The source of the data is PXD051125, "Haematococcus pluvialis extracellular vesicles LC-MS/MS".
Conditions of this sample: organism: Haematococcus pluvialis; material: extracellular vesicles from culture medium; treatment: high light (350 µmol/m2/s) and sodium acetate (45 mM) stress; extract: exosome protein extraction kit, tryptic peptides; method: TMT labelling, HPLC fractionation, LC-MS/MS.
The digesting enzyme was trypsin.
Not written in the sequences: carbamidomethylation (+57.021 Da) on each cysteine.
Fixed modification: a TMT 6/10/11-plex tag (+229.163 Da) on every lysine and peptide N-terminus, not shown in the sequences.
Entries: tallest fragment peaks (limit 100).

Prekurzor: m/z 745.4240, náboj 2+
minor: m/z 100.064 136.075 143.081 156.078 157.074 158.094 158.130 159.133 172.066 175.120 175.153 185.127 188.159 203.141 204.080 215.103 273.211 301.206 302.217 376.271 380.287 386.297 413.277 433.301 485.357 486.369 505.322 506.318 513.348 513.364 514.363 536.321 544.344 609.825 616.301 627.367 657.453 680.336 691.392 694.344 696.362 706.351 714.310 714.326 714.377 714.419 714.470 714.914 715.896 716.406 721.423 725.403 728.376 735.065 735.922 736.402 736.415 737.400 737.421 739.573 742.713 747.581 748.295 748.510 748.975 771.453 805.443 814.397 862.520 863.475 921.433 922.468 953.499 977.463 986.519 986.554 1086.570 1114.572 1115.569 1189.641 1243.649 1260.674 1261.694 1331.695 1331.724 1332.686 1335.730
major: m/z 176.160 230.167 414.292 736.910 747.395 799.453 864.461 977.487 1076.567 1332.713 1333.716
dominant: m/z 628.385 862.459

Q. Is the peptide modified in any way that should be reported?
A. No modifications to list.

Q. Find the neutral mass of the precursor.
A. 1488.833 Da, from (m/z − 1.00728) × 2.

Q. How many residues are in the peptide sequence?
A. 9 amino acid residues.

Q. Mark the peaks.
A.
376.271 y1 +K
505.322 y2 +E
691.392 y3 +W
805.443 y4 +N
862.459 y5 +G
977.487 y6 +D
1076.567 y7 +V
1189.641 y8 +I
301.206 b1 +A
414.292 b2 +I
513.364 b3 +V
628.385 b4 +D
799.453 b6 +GN
1114.572 b8 +WE
273.211 a1
386.297 a2
485.357 a3
771.453 a6
1086.570 a8
736.415 prec-H2O++
736.910 prec-NH3++
1115.569 b8 iso1

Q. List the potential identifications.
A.
* AIVDGNWEK, probability 99%

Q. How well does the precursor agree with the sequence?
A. The m/z should be 745.4244 in theory, so the error is -0.5 ppm.

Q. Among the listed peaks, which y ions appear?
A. y1, y2, y3, y4, y5, y6, y7 and y8.

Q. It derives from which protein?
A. methionine synthase (HaLaN_14731, A0A699ZGR5, Haematococcus lacustris), residues 735 to 743.